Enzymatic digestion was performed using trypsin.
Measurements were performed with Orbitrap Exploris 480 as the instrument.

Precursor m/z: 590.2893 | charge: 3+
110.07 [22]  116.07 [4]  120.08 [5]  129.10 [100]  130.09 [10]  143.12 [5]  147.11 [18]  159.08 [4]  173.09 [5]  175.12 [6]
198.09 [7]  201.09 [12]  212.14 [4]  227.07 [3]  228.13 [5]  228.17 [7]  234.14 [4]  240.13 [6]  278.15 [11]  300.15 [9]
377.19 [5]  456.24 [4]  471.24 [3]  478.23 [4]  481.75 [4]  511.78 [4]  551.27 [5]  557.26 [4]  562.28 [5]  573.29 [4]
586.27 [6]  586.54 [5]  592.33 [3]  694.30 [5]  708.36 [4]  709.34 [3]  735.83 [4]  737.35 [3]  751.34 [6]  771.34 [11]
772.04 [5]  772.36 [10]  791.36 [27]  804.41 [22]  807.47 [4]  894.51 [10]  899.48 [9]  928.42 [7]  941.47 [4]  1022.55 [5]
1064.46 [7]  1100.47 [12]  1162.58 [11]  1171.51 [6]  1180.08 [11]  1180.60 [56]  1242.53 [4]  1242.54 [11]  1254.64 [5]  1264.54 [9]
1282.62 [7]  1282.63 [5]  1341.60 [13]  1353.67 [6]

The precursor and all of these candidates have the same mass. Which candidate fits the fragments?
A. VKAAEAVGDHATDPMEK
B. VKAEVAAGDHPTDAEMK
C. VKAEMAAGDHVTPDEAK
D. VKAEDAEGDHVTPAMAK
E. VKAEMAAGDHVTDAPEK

It is B, VKAEVAAGDHPTDAEMK.

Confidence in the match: 99%
Marked peaks:
110.07  Imm-H
129.10  y1-18
130.09  y1-17
147.11  y1
228.17  b2
278.15  y2
300.15  AEV internal
478.23  y4
557.26  y16^3+
694.30  y6
735.83  y14^2+
737.35  b15-18^2+
771.34  y15^2+
791.36  y7
928.42  y8
1100.47  y10
1171.51  y11
1242.54  y12
1341.60  y13